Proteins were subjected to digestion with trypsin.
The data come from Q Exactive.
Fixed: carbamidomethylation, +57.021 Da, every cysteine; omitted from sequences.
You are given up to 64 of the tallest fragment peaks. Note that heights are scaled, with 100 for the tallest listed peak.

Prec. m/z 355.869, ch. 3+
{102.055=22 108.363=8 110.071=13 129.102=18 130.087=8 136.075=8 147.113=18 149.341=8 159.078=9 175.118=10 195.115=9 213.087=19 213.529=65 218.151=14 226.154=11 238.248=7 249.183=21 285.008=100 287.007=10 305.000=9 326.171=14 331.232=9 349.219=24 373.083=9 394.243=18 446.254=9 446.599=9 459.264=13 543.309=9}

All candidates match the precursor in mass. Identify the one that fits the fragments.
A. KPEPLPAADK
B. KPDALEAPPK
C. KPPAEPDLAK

Answer: C (KPPAEPDLAK).

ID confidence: 99%
Assigned peaks:
102.06  Imm-E
129.10  y1-H2O+
130.09  y1-NH3+
147.11  y1+
218.15  y2+
226.15  b2+
331.23  y3+
394.24  b4+
446.25  y4+
543.31  y5+